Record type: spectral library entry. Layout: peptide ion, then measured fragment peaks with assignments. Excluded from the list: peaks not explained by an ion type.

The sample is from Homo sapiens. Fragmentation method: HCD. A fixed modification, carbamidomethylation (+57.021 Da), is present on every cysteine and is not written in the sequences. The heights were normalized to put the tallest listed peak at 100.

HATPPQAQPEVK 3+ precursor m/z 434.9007
110.073 | 40 "Imm-H"
129.103 | 11 "y1-H2O"
130.087 | 7 "y1-NH3"
147.114 | 11 "y1"
181.110 | 3 "a2"
195.115 | 2 "PP internal"
199.109 | 12 "TP internal"
200.104 | 12 "QA internal"
204.107 | 11 "b4^2+"
209.106 | 25 "b2"
226.120 | 13 "PQ internal"
227.104 | 44 "PE internal"
228.172 | 5 "y2-H2O"
236.643 | 5 "y4^2+"
246.183 | 43 "y2"
252.634 | 21 "b5^2+"
291.668 | 3 "y5-H2O^2+"
292.142 | 6 "b3-H2O"
297.159 | 1 "PQA internal"
308.151 | 5 "b6-NH3^2+"
310.154 | 57 "b3"
316.664 | 19 "b6^2+"
323.174 | 11 "PPQ internal"
326.174 | 27 "PEV internal"
343.670 | 2 "b7-NH3^2+"
352.182 | 8 "b7^2+"
357.216 | 8 "y3-H2O"
375.226 | 5 "y3"
389.196 | 11 "b4-H2O"
394.211 | 4 "PPQA internal"
407.207 | 40 "b4"
425.221 | 1 "PQAQ internal"
426.202 | 2 "AQPE internal"
454.271 | 2 "y4-H2O"
472.280 | 100 "y4"
486.251 | 3 "b5-H2O"
497.278 | 1 "y9^2+"
504.261 | 12 "b5"
582.330 | 12 "y5-H2O"
583.316 | 20 "y11^2+"
600.339 | 5 "y5"
614.309 | 4 "b6-H2O"
632.319 | 14 "b6"
654.344 | 3 "y6-NH3"
671.378 | 39 "y6"
685.349 | 3 "b7-H2O"
686.338 | 3 "b7-NH3"
703.355 | 5 "b7"
781.429 | 2 "y7-H2O"
782.409 | 17 "y7-NH3"
799.440 | 5 "y7"
896.497 | 2 "y8"
Confidence in the match: 0.99

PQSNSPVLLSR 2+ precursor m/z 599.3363
175.120 | 6 "y1"
198.125 | 16 "a2"
216.098 | 2 "QS internal"
226.120 | 50 "b2"
245.125 | 2 "y2-NH3"
262.152 | 10 "y2"
313.151 | 9 "b3"
342.724 | 2 "y6^2+"
358.211 | 1 "y3-NH3"
375.236 | 8 "y3"
409.183 | 2 "b4-H2O"
410.168 | 2 "b4-NH3"
427.194 | 5 "b4"
488.322 | 9 "y4"
496.219 | 3 "b5-H2O"
497.203 | 3 "b5-NH3"
514.228 | 5 "b5"
541.804 | 11 "y10-H2O^2+"
550.806 | 3 "y10^2+"
587.391 | 3 "y5"
590.332 | 10 "prec-H2O^2+"
590.826 | 31 "prec-NH3^2+"
667.416 | 2 "y6-NH3"
684.444 | 37 "y6"
771.477 | 20 "y7"
885.520 | 19 "y8"
954.542 | 4 "y9-H2O"
972.552 | 100 "y9"
1083.589 | 11 "y10-NH3"
1100.610 | 17 "y10"
Confidence in the match: 0.99

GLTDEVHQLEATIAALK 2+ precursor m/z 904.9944
110.073 | 29 "Imm-H"
129.104 | 32 "y1-H2O"
130.087 | 22 "y1-NH3"
143.119 | 22 "a2"
147.114 | 65 "y1"
171.114 | 13 "b2"
185.130 | 8 "IA internal"
217.084 | 8 "TD internal"
227.068 | 7 "DE-H2O internal"
237.138 | 6 "VH internal"
242.189 | 7 "y2-H2O"
245.078 | 6 "DE internal"
260.199 | 73 "y2"
266.127 | 31 "HQ internal"
272.161 | 6 "b3"
331.236 | 52 "y3"
346.125 | 22 "TDE internal"
402.272 | 72 "y4"
498.224 | 13 "b5-H2O"
515.356 | 7 "y5"
516.239 | 38 "b5"
587.308 | 23 "a6"
597.294 | 36 "b11^2+"
597.853 | 60 "y11^2+"
615.302 | 26 "b6"
616.404 | 23 "y6"
638.816 | 61 "b12-H2O^2+"
647.386 | 11 "y12^2+"
647.814 | 12 "b12^2+"
687.444 | 27 "y7"
695.355 | 26 "b13-H2O^2+"
695.862 | 33 "b13-NH3^2+"
702.903 | 10 "y13-H2O^2+"
711.904 | 8 "y13^2+"
724.362 | 13 "a7"
752.363 | 70 "b7"
769.405 | 27 "y14^2+"
816.487 | 48 "y8"
819.939 | 28 "y15^2+"
880.421 | 52 "b8"
895.993 | 13 "prec-H2O^2+"
896.488 | 58 "prec-NH3^2+"
929.573 | 61 "y9"
993.504 | 50 "b9"
1039.634 | 9 "y10-H2O"
1040.603 | 13 "y10-NH3"
1057.630 | 62 "y10"
1122.556 | 41 "b10"
1193.590 | 31 "b11"
1194.700 | 100 "y11"
1276.647 | 42 "b12-H2O"
1277.616 | 38 "b12-NH3"
1293.760 | 22 "y12"
1389.722 | 22 "b13-H2O"
1390.688 | 21 "b13-NH3"
1478.765 | 25 "b14"
1549.806 | 31 "b15"
1550.806 | 34 "b15 M+1"
Confidence in the match: 0.99

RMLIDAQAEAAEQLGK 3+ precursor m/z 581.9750
129.103 | 13 "y1-H2O"
130.087 | 6 "y1-NH3"
143.082 | 3 "AA internal"
147.113 | 9 "y1"
159.077 | 5 "DA-CO internal"
173.092 | 9 "AE-CO internal"
183.077 | 5 "AE-H2O internal"
186.124 | 5 "y2-H2O"
187.072 | 6 "DA internal"
187.108 | 2 "y2-NH3"
200.104 | 11 "AQ internal"
201.088 | 22 "AE internal"
201.123 | 2 "b3^2+"
204.135 | 17 "y2"
229.119 | 6 "ID internal"
240.098 | 6 "EQ-H2O internal"
254.114 | 2 "AEA-H2O internal"
258.109 | 5 "EQ internal"
272.124 | 6 "AEA internal"
288.149 | 3 "b2"
299.172 | 2 "QLG internal"
311.136 | 3 "QAE-H2O internal"
315.130 | 3 "DAQ internal"
317.219 | 18 "y3"
329.146 | 8 "QAE internal"
350.693 | 4 "b6^2+"
373.238 | 4 "a3"
400.182 | 4 "AQAE internal"
401.234 | 19 "b3"
427.265 | 6 "y4-H2O"
428.253 | 9 "y4-NH3"
445.278 | 8 "y4"
450.244 | 3 "b8^2+"
486.324 | 7 "a4"
514.319 | 25 "b4"
556.312 | 6 "y5-H2O"
558.289 | 5 "y11^2+"
574.321 | 15 "y5"
612.318 | 5 "b5-NH3"
629.345 | 100 "b5"
645.358 | 26 "y6"
700.384 | 31 "b6"
716.396 | 34 "y7"
800.443 | 5 "a7"
810.429 | 2 "b7-H2O"
827.428 | 6 "y8-H2O"
828.440 | 37 "b7"
845.437 | 11 "y8"
871.488 | 6 "a8"
882.454 | 2 "b8-NH3"
899.476 | 11 "b8"
916.478 | 14 "y9"
1028.519 | 5 "b9"
Confidence in the match: 0.99